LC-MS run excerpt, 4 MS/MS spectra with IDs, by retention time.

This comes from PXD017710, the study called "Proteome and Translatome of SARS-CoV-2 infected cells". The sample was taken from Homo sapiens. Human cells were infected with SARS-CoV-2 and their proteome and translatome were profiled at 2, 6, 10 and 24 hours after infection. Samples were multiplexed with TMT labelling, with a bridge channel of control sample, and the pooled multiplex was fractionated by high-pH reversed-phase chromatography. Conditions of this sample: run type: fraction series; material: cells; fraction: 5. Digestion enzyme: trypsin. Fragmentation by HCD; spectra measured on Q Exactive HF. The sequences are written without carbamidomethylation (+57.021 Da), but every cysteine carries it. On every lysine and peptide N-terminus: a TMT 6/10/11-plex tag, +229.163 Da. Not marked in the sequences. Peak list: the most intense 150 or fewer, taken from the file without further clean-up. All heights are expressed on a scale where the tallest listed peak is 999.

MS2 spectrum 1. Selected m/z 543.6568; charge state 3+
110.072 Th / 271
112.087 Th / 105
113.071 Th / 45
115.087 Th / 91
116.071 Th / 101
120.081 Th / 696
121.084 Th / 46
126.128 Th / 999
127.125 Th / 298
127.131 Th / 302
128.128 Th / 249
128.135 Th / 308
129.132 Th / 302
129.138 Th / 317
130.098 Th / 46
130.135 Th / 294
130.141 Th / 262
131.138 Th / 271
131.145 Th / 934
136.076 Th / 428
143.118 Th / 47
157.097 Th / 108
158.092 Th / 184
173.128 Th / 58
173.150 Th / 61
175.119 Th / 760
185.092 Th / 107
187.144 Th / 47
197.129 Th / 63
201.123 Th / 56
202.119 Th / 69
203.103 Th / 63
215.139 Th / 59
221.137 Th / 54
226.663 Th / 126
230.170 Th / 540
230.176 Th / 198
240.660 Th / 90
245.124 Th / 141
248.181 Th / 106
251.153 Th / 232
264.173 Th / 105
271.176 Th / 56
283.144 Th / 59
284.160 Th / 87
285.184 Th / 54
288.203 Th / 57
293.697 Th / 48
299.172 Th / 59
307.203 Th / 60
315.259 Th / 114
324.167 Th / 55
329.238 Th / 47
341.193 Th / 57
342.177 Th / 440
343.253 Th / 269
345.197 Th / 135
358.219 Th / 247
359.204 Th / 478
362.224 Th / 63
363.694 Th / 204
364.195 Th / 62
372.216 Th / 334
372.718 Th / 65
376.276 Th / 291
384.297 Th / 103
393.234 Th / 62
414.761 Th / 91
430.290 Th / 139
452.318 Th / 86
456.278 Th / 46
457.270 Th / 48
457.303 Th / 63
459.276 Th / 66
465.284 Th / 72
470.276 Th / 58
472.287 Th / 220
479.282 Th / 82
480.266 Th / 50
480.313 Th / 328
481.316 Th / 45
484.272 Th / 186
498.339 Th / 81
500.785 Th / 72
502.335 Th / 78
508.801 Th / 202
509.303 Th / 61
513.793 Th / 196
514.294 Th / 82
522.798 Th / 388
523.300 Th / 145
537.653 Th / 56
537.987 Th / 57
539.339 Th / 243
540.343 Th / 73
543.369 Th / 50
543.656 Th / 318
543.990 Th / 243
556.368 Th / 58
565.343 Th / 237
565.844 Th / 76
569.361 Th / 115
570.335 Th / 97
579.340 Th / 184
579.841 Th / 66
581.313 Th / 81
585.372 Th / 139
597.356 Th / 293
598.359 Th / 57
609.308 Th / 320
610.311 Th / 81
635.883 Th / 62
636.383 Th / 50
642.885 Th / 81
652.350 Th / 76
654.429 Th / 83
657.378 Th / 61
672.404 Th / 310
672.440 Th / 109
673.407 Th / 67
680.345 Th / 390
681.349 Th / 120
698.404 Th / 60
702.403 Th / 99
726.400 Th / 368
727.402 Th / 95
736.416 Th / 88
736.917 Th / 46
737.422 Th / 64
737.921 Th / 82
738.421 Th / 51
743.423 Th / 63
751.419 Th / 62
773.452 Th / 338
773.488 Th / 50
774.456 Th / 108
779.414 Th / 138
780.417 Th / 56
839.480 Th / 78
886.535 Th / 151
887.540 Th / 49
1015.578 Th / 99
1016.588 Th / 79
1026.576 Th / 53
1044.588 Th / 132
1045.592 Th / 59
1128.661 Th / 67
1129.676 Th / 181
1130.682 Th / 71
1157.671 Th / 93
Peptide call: DRIEITSLLPSR
Estimated probability: 99%
What each peak is: 175.119 -> y1, 359.204 -> y3, 472.287 -> y4, 585.372 -> y5, 672.404 -> y6, 773.452 -> y7, 886.535 -> y8, 1015.578 -> y9, 1128.661 -> y10, 642.885 -> y11²⁺, 345.197 -> b1, 251.153 -> b2²⁺, 743.423 -> b4, 372.216 -> b4²⁺, 479.282 -> b6²⁺, 1044.588 -> b7, 522.798 -> b7²⁺, 1157.671 -> b8, 579.340 -> b8²⁺, 635.883 -> b9²⁺, 158.092 -> y1-NH3, 245.124 -> y2-NH3, 341.193 -> y3-H2O, 342.177 -> y3-NH3, 484.272 -> b2-NH3, 597.356 -> b3-NH3, 726.400 -> b4-NH3, 839.480 -> b5-NH3, 470.276 -> b6-H2O²⁺, 1026.576 -> b7-H2O, 513.793 -> b7-H2O²⁺, 570.335 -> b8-H2O²⁺, 1016.588 -> a7, 1129.676 -> a8, 537.653 -> p-H2O³⁺, 543.656 -> p³⁺, 157.097 -> internal PS-CO, 173.128 -> internal SL-CO, 185.092 -> internal PS, 187.144 -> internal IT-CO, 197.129 -> internal IT-H2O, 201.123 -> internal SL, 215.139 -> internal IT, 112.087 -> imm. R-NH3, 230.170 -> whole tag, 126.128 -> tag reporter, 127.125 -> tag reporter, 127.131 -> tag reporter, 128.128 -> tag reporter, 128.135 -> tag reporter, 129.132 -> tag reporter, 129.138 -> tag reporter, 130.135 -> tag reporter, 130.141 -> tag reporter, 131.138 -> tag reporter, 131.145 -> tag reporter, 372.718 -> b4²⁺+i, 514.294 -> b7-H2O²⁺+i, 523.300 -> b7²⁺+i, 537.987 -> p-H2O³⁺+i, 543.990 -> p³⁺+i, 579.841 -> b8²⁺+i, 598.359 -> b3-NH3+i, 636.383 -> b9²⁺+i, 673.407 -> y6+i, 727.402 -> b4-NH3+i, 774.456 -> y7+i, 887.540 -> y8+i, 1045.592 -> b7+i, 1130.682 -> a8+i

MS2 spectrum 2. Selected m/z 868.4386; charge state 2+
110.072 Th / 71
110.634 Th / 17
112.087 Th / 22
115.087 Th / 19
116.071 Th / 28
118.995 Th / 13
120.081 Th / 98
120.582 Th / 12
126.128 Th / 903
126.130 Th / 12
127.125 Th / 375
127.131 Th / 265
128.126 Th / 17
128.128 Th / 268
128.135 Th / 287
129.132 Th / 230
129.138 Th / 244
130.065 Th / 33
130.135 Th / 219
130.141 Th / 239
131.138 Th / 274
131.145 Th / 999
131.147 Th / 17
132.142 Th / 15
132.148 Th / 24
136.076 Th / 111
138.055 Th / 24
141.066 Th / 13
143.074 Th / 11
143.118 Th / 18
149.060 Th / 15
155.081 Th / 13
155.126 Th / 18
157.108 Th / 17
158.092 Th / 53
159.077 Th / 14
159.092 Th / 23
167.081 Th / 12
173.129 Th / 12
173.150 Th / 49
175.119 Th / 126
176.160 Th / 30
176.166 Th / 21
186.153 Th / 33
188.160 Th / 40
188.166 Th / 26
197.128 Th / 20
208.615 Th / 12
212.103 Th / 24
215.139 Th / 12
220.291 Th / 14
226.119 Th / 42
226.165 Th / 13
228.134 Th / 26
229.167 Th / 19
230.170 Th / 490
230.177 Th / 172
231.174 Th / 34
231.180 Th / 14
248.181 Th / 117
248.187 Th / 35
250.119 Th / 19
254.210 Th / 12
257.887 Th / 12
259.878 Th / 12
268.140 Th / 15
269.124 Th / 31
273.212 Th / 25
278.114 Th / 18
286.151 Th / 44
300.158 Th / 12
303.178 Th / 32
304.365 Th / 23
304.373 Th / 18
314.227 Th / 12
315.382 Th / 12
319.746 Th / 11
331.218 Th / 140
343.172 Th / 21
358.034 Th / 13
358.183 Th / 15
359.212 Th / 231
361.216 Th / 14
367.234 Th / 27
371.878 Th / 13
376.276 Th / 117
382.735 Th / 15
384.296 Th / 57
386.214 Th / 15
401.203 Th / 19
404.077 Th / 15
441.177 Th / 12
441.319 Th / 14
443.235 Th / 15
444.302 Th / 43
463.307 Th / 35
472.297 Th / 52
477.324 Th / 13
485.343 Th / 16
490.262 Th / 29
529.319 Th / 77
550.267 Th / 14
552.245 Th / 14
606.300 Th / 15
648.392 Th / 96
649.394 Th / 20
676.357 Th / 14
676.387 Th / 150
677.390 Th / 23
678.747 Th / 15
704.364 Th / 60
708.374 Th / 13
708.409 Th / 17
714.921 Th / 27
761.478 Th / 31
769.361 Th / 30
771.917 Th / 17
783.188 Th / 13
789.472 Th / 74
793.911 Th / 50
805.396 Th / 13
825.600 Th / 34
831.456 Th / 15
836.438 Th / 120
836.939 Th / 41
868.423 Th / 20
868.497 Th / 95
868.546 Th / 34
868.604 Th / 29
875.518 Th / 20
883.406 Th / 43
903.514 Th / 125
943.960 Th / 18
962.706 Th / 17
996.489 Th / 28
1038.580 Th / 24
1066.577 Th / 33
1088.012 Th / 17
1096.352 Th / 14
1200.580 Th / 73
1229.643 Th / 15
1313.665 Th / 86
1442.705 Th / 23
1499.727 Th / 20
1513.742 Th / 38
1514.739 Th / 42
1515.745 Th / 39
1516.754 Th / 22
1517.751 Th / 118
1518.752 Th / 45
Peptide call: EIGFINYYGM[Oxidation]QR
Estimated probability: 99%
What each peak is: 175.119 -> y1, 303.178 -> y2, 359.212 -> b1, 472.297 -> b2, 529.319 -> b3, 676.387 -> b4, 789.472 -> b5, 903.514 -> b6, 1066.577 -> b7, 1229.643 -> b8, 157.108 -> y1-H2O, 158.092 -> y1-NH3, 286.151 -> y2-NH3, 386.214 -> y3-CH4SO, 443.235 -> y4-CH4SO, 606.300 -> y5-CH4SO, 769.361 -> y6-CH4SO, 883.406 -> y7-CH4SO, 996.489 -> y8-CH4SO, 1200.580 -> y10-CH4SO, 1313.665 -> y11-CH4SO, 331.218 -> a1, 444.302 -> a2, 648.392 -> a4, 761.478 -> a5, 875.518 -> a6, 1038.580 -> a7, 836.438 -> p-CH4SO²⁺, 441.177 -> internal NYY, 112.087 -> imm. R-NH3, 120.081 -> imm. F, 136.076 -> imm. Y, 230.170 -> whole tag, 126.128 -> tag reporter, 126.130 -> tag reporter, 127.125 -> tag reporter, 127.131 -> tag reporter, 128.126 -> tag reporter, 128.128 -> tag reporter, 128.135 -> tag reporter, 129.132 -> tag reporter, 129.138 -> tag reporter, 130.135 -> tag reporter, 130.141 -> tag reporter, 131.138 -> tag reporter, 131.145 -> tag reporter, 131.147 -> tag reporter, 132.142 -> tag reporter+i, 132.148 -> tag reporter+i, 231.174 -> whole tag+i, 649.394 -> a4+i, 677.390 -> b4+i, 836.939 -> p-CH4SO²⁺+i

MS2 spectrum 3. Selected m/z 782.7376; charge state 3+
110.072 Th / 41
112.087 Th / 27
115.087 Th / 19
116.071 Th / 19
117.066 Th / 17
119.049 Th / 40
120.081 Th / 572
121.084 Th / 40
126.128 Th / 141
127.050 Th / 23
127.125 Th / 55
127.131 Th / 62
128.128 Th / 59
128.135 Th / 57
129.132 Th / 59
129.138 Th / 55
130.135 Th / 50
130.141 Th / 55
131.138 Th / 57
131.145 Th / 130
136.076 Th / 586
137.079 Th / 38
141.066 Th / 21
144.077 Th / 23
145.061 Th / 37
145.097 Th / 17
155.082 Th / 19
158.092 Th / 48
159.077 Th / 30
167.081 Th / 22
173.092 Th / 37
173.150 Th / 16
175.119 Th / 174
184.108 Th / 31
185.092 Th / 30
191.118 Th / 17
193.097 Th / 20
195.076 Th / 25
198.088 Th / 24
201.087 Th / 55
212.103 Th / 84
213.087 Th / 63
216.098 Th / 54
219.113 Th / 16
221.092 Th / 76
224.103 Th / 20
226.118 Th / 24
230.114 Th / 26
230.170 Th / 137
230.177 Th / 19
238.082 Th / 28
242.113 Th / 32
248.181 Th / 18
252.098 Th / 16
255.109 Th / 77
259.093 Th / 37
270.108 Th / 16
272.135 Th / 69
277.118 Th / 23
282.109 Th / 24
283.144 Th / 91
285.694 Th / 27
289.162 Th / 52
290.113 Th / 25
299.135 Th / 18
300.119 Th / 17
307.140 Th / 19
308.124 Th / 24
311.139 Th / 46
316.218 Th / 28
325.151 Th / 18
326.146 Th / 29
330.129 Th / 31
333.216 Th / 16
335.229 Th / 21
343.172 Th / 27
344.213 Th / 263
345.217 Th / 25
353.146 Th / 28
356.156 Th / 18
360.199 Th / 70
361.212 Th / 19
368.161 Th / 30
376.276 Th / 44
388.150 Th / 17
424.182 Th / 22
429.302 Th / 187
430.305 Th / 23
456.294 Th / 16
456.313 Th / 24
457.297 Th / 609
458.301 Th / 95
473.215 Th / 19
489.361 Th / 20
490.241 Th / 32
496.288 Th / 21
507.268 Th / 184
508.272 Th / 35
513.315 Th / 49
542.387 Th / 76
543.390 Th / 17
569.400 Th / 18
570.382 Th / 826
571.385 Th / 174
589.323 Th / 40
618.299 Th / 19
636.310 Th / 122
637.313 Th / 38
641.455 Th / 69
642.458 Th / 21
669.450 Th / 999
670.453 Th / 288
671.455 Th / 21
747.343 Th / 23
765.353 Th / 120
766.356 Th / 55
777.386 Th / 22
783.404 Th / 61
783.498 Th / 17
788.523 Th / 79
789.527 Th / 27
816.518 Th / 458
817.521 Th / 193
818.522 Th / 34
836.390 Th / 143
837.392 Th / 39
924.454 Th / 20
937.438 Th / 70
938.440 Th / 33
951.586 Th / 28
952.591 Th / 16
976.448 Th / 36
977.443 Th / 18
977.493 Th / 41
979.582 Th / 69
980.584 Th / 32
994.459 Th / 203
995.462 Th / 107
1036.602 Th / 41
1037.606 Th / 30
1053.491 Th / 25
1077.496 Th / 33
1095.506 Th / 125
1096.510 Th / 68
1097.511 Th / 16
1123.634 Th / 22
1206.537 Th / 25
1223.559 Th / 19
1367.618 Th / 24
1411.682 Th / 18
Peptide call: NIIVFYGSQTGTAEEFANR
Estimated probability: 99%
What each peak is: 175.119 -> y1, 289.162 -> y2, 360.199 -> y3, 507.268 -> y4, 636.310 -> y5, 765.353 -> y6, 836.390 -> y7, 937.438 -> y8, 994.459 -> y9, 1095.506 -> y10, 1223.559 -> y11, 1367.618 -> y13, 344.213 -> b1, 457.297 -> b2, 570.382 -> b3, 669.450 -> b4, 816.518 -> b5, 979.582 -> b6, 1036.602 -> b7, 1123.634 -> b8, 158.092 -> y1-NH3, 272.135 -> y2-NH3, 343.172 -> y3-NH3, 490.241 -> y4-NH3, 618.299 -> y5-H2O, 747.343 -> y6-H2O, 976.448 -> y9-H2O, 1077.496 -> y10-H2O, 1206.537 -> y11-NH3, 316.218 -> a1, 429.302 -> a2, 542.387 -> a3, 641.455 -> a4, 788.523 -> a5, 951.586 -> a6, 117.066 -> internal GS-CO, 127.050 -> internal GS-H2O, 141.066 -> internal TG-H2O, 145.061 -> internal GS, 145.097 -> internal TA-CO, 155.082 -> internal TA-H2O, 159.077 -> internal TG, 173.092 -> internal TA, 191.118 -> internal FA-CO, 193.097 -> internal YG-CO, 198.088 -> internal SQ-H2O, 201.087 -> internal AE, 212.103 -> internal QT-H2O, 216.098 -> internal SQ, 219.113 -> internal FA, 221.092 -> internal YG, 230.114 -> internal QT, 259.093 -> internal EE, 277.118 -> internal EF, 283.144 -> internal FY-CO, 290.113 -> internal YGS-H2O, 308.124 -> internal YGS, 311.139 -> internal FY, 330.129 -> internal AEE, 368.161 -> internal FYG, 112.087 -> imm. R-NH3, 120.081 -> imm. F, 136.076 -> imm. Y, 230.170 -> whole tag, 126.128 -> tag reporter, 127.125 -> tag reporter, 127.131 -> tag reporter, 128.128 -> tag reporter, 128.135 -> tag reporter, 129.132 -> tag reporter, 129.138 -> tag reporter, 130.135 -> tag reporter, 130.141 -> tag reporter, 131.138 -> tag reporter, 131.145 -> tag reporter, 121.084 -> imm. F+i, 137.079 -> imm. Y+i, 345.217 -> b1+i, 430.305 -> a2+i, 458.301 -> b2+i, 508.272 -> y4+i, 543.390 -> a3+i, 571.385 -> b3+i, 637.313 -> y5+i, 642.458 -> a4+i, 670.453 -> b4+i, 671.455 -> b4+2i, 766.356 -> y6+i, 789.527 -> a5+i, 817.521 -> b5+i, 818.522 -> b5+2i, 837.392 -> y7+i, 938.440 -> y8+i, 952.591 -> a6+i, 980.584 -> b6+i, 995.462 -> y9+i, 1037.606 -> b7+i, 1096.510 -> y10+i, 1097.511 -> y10+2i

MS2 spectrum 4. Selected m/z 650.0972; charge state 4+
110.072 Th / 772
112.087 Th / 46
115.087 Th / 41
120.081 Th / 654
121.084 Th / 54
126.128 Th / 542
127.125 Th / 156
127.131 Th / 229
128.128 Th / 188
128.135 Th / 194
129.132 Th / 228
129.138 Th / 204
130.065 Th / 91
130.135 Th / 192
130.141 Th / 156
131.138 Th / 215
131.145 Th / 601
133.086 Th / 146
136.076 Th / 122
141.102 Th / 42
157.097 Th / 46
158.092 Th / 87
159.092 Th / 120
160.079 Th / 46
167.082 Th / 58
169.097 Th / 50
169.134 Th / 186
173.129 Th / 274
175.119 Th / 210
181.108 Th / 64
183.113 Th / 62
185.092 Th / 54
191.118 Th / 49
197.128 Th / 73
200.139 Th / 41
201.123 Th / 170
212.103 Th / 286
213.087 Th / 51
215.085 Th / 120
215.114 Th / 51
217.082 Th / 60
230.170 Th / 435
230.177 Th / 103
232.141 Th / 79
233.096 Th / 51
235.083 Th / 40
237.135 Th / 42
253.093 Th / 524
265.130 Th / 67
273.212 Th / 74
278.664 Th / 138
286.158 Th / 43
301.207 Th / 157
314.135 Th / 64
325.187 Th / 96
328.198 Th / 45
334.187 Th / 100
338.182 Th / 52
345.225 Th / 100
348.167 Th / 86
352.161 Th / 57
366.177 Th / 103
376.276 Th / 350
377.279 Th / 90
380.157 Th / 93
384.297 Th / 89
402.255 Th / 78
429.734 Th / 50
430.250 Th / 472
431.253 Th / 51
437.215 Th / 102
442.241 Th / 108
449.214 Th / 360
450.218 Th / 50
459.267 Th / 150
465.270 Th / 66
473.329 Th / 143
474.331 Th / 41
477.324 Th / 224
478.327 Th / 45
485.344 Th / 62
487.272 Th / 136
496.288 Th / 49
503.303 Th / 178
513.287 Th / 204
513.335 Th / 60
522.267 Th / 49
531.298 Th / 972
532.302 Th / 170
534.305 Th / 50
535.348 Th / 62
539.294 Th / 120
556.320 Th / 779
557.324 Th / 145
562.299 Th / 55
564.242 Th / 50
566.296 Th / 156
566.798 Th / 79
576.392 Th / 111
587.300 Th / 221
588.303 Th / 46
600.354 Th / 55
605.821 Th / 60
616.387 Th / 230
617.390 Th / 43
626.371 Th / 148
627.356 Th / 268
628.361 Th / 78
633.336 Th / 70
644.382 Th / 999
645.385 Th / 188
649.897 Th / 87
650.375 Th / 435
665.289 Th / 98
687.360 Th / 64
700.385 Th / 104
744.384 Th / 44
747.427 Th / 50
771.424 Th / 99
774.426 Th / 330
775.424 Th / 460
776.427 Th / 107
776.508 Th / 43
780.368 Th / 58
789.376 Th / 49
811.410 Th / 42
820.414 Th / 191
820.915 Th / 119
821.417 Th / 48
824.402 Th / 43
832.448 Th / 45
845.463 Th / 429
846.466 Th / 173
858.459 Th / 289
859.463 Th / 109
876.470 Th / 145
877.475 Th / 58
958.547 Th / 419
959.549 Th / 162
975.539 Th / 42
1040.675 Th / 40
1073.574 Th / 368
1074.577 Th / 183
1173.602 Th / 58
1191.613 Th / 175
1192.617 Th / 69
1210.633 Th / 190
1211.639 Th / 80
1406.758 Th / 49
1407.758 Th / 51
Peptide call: AETLMTVTDPVHDIAFAPNLGR
Estimated probability: 99%
What each peak is: 175.119 -> y1, 232.141 -> y2, 345.225 -> y3, 459.267 -> y4, 556.320 -> y5, 278.664 -> y5²⁺, 627.356 -> y6, 774.426 -> y7, 845.463 -> y8, 958.547 -> y9, 1073.574 -> y10, 1210.633 -> y11, 605.821 -> y11²⁺, 1406.758 -> y13, 301.207 -> b1, 430.250 -> b2, 531.298 -> b3, 644.382 -> b4, 775.424 -> b5, 876.470 -> b6, 975.539 -> b7, 1191.613 -> b9, 820.414 -> b13²⁺, 158.092 -> y1-NH3, 215.114 -> y2-NH3, 328.198 -> y3-NH3, 442.241 -> y4-NH3, 539.294 -> y5-NH3, 513.287 -> b3-H2O, 626.371 -> b4-H2O, 858.459 -> b6-H2O, 1173.602 -> b9-H2O, 811.410 -> b13-H2O²⁺, 273.212 -> a1, 402.255 -> a2, 503.303 -> a3, 616.387 -> a4, 747.427 -> a5, 141.102 -> internal AP-CO, 169.097 -> internal AP, 169.134 -> internal PV-CO, 173.129 -> internal TV-CO, 183.113 -> internal TV-H2O, 185.092 -> internal DP-CO, 197.128 -> internal PV, 201.123 -> internal TV, 212.103 -> internal PN, 213.087 -> internal DP, 215.085 -> internal MT-H2O, 217.082 -> internal TD, 233.096 -> internal MT, 237.135 -> internal VH, 253.093 -> internal HD, 314.135 -> internal TDP, 325.187 -> internal PNL, 334.187 -> internal PVH, 352.161 -> internal VHD, 366.177 -> internal HDI, 437.215 -> internal HDIA, 449.214 -> internal DPVH, 562.299 -> internal PVHDI, 633.336 -> internal PVHDIA, 110.072 -> imm. H, 112.087 -> imm. R-NH3, 120.081 -> imm. F, 230.170 -> whole tag, 126.128 -> tag reporter, 127.125 -> tag reporter, 127.131 -> tag reporter, 128.128 -> tag reporter, 128.135 -> tag reporter, 129.132 -> tag reporter, 129.138 -> tag reporter, 130.135 -> tag reporter, 130.141 -> tag reporter, 131.138 -> tag reporter, 131.145 -> tag reporter, 121.084 -> imm. F+i, 431.253 -> b2+i, 450.218 -> internal DPVH+i, 532.302 -> b3+i, 557.324 -> y5+i, 617.390 -> a4+i, 628.361 -> y6+i, 645.385 -> b4+i, 776.427 -> b5+i, 820.915 -> b13²⁺+i, 821.417 -> b13²⁺+2i, 846.466 -> y8+i, 859.463 -> b6-H2O+i, 877.475 -> b6+i, 959.549 -> y9+i, 1074.577 -> y10+i, 1192.617 -> b9+i, 1211.639 -> y11+i, 1407.758 -> y13+i